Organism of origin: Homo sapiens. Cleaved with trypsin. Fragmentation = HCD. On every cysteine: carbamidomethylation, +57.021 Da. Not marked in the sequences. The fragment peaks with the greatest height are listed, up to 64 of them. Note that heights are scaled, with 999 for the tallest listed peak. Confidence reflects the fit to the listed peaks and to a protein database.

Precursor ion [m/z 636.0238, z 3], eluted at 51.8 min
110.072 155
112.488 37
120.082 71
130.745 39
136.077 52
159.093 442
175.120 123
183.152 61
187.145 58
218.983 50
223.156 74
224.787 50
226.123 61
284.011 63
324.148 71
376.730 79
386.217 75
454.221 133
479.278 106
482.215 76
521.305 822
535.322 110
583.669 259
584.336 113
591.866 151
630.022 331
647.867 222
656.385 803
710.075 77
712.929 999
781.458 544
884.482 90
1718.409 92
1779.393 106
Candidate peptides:
  GTWHIQ(+0.98)ILGFPLRPNR | secure, 99%
Chemical formula: C89H136N26O21
Calculated monoisotopic mass: 1905.0373 Da
Error: +6.4 ppm
Intensity explained: 79%
Cleavages seen: 8 of 15
Protein's organism: Homo sapiens
Measured neutral mass: 1905.050 Da
Residues whose order the peaks leave open: G1-W3, L8-F10, P11-R13, P14-N15
Ions assigned:
110.072 155 imm. H
112.488 37 n/a
120.082 71 imm. F
130.745 39 n/a
136.077 52 n/a
159.093 442 imm. W
175.120 123 y1+
183.152 61 n/a
187.145 58 n/a
218.983 50 n/a
223.156 74 n/a
224.787 50 n/a
226.123 61 n/a
284.011 63 n/a
324.148 71 WH internal
376.730 79 y6++
386.217 75 y3+
454.221 133 a4+
479.278 106 n/a
482.215 76 b4+
521.305 822 y13+++
535.322 110 y9++
583.669 259 n/a
584.336 113 n/a
591.866 151 y10++
630.022 331 prec-H2O+++
647.867 222 y11-NH3++
656.385 803 y11++
710.075 77 n/a
712.929 999 y12++
781.458 544 y13++
884.482 90 n/a
1718.409 92 n/a
1779.393 106 n/a